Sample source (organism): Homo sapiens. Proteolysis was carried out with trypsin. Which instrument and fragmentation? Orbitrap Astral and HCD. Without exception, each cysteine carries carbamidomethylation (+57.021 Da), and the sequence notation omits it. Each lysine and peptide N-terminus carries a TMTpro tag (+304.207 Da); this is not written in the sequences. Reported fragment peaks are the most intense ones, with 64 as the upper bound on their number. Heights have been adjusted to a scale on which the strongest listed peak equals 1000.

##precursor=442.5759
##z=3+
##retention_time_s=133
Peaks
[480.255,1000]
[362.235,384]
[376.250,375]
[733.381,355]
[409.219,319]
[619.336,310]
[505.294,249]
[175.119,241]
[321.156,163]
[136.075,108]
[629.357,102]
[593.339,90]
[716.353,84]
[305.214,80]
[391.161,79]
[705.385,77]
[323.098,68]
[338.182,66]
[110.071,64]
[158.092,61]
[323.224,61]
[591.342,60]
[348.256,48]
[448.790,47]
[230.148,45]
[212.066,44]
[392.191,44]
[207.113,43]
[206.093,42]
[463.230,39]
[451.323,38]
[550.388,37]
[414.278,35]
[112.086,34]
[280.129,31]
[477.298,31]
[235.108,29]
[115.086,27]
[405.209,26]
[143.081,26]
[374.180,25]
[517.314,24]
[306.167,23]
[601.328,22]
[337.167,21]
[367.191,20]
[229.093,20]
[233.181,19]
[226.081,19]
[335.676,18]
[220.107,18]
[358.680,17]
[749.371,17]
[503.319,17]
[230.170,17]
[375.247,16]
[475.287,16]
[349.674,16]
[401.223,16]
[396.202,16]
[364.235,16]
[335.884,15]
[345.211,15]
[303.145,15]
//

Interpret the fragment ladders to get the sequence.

The neutral mass of the precursor (m/z 442.5759, 3+) is 1324.706 Da.

y series, read from the C-terminus, starting from water plus a proton (19.018):
y1 175.119: +156.101 = R
y2 338.182: +163.063 = Y
y3 409.219: +71.037 = A
y4 480.255: +71.036 = A
y5 593.339: +113.084 = L/I
Gap from the last y ion to MH+: 732.37 = a gap, left open

We read the b series from the N-terminus, starting from a proton (1.007):
b1 376.250: +375.243 = A with the terminal +304.21
b2 505.294: +129.044 = E
b3 619.336: +114.042 = N
b4 733.381: +114.045 = N

It matches AENNLAAYR, which is 1324.706 Da by calculation. The masses do not tell L from I, so that choice is not read from the ladders.

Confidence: 99%
Peak annotations: 112.09: imm(R-NH3); 115.09: int AA-CO; 136.08: imm(Y); 143.08: int AA; 158.09: y1-NH3; 175.12: y1; 207.11: int AY-CO; 229.09: int NN; 235.11: int AY; 305.21: tag ion; 321.16: y2-NH3; 338.18: y2; 348.26: a1; 376.25: b1; 392.19: y3-NH3; 409.22: y3; 463.23: y4-NH3; 477.30: a2; 480.26: y4; 505.29: b2; 591.34: a3; 593.34: y5; 601.33: b3-H2O; 619.34: b3; 705.39: a4; 716.35: b4-NH3; 733.38: b4